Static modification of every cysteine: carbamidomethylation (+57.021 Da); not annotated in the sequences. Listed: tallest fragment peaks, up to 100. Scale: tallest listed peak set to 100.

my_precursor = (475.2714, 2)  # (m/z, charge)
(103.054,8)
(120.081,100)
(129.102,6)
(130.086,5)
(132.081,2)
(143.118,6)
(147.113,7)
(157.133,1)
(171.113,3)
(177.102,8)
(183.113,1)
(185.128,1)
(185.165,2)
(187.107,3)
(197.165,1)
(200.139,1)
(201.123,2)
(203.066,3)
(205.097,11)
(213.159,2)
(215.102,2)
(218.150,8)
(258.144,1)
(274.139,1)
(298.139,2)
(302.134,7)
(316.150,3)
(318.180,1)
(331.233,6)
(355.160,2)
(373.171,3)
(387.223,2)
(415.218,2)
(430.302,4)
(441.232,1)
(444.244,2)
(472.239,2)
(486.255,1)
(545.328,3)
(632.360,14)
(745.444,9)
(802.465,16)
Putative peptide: FGLSDVLAK [very high]
Calculated mass: 948.5280 Da
Matched intensity: 91%
Backbone bonds with an ion: 8 of 8
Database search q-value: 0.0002
Observed mass: 948.528 Da
Order not fixed by the main ion series: none
What each peak is: 120.081 is imm. F, 129.102 is y1-H2O+, 130.086 is y1-NH3+, 143.118 is int(GL-CO), 147.113 is y1+, 157.133 is int(LA-CO), 171.113 is int(GL), 177.102 is a2+, 185.128 is int(LA), 185.165 is int(VL-CO), 187.107 is int(DV-CO), 200.139 is y2-H2O+, 201.123 is y2-NH3+, 203.066 is int(SD), 205.097 is b2+, 213.159 is int(VL), 215.102 is int(DV), 218.150 is y2+, 258.144 is int(GLS), 298.139 is int(LSD-H2O), 302.134 is int(SDV), 316.150 is int(LSD), 318.180 is b3+, 331.233 is y3+, 373.171 is int(GLSD), 415.218 is int(LSDV), 430.302 is y4+, 545.328 is y5+, 632.360 is y6+, 745.444 is y7+, 802.465 is y8+

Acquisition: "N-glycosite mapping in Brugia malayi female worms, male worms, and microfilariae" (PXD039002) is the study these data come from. Organism: Brugia malayi. Recorded for this sample: material: microfilariae; time: microfilariae; treatment: PNGase F deglycosylation in 18O water; extract: total tryptic peptides (no enrichment). The digestion used trypsin. Note that the data were acquired on Q Exactive with HCD fragmentation.